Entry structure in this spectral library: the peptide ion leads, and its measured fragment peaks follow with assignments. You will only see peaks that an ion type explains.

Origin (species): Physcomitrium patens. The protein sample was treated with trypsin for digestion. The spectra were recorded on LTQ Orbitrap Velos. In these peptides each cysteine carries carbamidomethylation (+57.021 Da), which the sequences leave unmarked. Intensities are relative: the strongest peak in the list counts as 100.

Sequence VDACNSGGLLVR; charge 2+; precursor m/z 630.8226
175.119 ... 2 [y1]
187.108 ... 1 [a2]
215.102 ... 7 [b2]
232.075 ... 2 [int(AC)]
274.188 ... 2 [y2]
275.081 ... 1 [int(CN)]
286.139 ... 3 [b3]
347.101 ... 1 [int(DAC)]
387.272 ... 4 [y3]
446.168 ... 1 [b4]
479.742 ... 4 [y9-NH3++]
500.357 ... 1 [y4]
557.378 ... 6 [y5]
614.399 ... 44 [y6]
701.430 ... 52 [y7]
798.447 ... 23 [y8-NH3]
815.473 ... 100 [y8]
975.502 ... 58 [y9]
1046.539 ... 54 [y10]
1161.565 ... 48 [y11]
P(correct): 0.99

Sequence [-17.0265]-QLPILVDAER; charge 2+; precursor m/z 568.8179
175.119 ... 3 [y1]
183.149 ... 9 [int(LP-CO)]
211.144 ... 3 [int(LP)]
322.176 ... 12 [b3]
324.228 ... 3 [int(LPI)]
375.198 ... 11 [y3]
407.265 ... 13 [a4]
435.261 ... 14 [b4]
456.761 ... 4 [y8++]
473.194 ... 2 [y4-NH3]
490.224 ... 34 [y4]
589.293 ... 53 [y5]
702.377 ... 100 [y6]
815.460 ... 32 [y7]
912.507 ... 10 [y8]
P(correct): 0.99

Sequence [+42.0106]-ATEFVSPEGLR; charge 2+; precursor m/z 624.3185
175.119 ... 2 [y1]
197.092 ... 3 [b2-H2O]
213.087 ... 1 [int(TE-H2O)]
215.102 ... 2 [b2]
231.097 ... 2 [int(TE)]
326.134 ... 13 [b3-H2O]
344.145 ... 12 [b3]
345.224 ... 3 [y3]
378.165 ... 1 [int(TEF)]
463.219 ... 1 [a4]
473.202 ... 2 [b4-H2O]
491.214 ... 7 [b4]
554.292 ... 2 [y5-NH3]
571.318 ... 19 [y5]
590.280 ... 2 [b5]
641.326 ... 3 [y6-NH3]
658.351 ... 100 [y6]
757.419 ... 65 [y7]
904.487 ... 75 [y8]
1033.530 ... 16 [y9]
P(correct): 0.99